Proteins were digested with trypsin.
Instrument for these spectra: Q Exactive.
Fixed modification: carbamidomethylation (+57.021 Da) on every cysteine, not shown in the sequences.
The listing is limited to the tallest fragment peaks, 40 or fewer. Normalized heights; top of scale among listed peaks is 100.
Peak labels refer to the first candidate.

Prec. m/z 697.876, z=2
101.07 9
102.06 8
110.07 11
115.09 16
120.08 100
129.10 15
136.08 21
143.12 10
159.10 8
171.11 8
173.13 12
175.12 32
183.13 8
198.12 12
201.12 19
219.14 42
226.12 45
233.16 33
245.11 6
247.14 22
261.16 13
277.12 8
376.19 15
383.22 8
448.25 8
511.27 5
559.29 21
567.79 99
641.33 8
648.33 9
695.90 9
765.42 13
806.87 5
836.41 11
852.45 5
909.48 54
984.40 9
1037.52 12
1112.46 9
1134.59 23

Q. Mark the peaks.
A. 175.12 y1; 448.25 y4; 765.42 y7; 383.22 y7^2; 852.45 y8; 909.48 y9; 1037.52 y10; 1134.59 y11; 567.79 y11^2; 641.33 y12^2; 261.16 b2; 559.29 y11-17^2; 233.16 a2; 173.13 internal LS-28; 198.12 internal PQ-28; 201.12 internal LS; 226.12 internal PQ; 101.07 immonium Q; 120.08 immonium F

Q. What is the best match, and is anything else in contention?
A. IFPQGSGFLSSVR, 99%

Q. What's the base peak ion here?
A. The peak at m/z 120.08 belongs to immonium F, i.e. the immonium ion of phenylalanine.

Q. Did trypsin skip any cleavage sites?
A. None.

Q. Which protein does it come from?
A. Patatin (GSMUA_150130.1, A0A804JCD4, Musa acuminata), residues 113 to 125.